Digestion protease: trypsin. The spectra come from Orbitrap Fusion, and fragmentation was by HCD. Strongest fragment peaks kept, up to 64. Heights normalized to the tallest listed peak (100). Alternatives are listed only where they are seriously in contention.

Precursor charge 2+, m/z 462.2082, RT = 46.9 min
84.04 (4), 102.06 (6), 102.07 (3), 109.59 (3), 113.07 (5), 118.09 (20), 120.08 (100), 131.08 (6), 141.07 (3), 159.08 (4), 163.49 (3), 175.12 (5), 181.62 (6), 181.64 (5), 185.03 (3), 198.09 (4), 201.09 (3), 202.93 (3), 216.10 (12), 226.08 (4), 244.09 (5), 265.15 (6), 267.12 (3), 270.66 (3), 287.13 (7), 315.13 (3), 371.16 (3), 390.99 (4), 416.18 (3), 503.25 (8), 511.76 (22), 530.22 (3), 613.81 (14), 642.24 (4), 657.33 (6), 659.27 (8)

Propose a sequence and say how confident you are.
TNAENEFV - 99%

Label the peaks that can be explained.
84.04 (imm. E-18), 102.06 (imm. E), 118.09 (y1), 120.08 (imm. F), 198.09 (b2-18), 201.09 (AE internal), 216.10 (b2), 226.08 (EN-18 internal), 244.09 (EN internal), 265.15 (y2), 287.13 (b3), 416.18 (b4), 530.22 (b5), 642.24 (b6-17), 659.27 (b6)

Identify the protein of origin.
Keratin, type II cytoskeletal 1 (KRT1, P04264, Homo sapiens), residues 278 to 285.

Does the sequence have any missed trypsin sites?
The peptide contains none.

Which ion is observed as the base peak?
The annotation at m/z 120.08 is imm. F, which stands for the immonium ion of phenylalanine.

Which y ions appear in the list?
y1 and y2.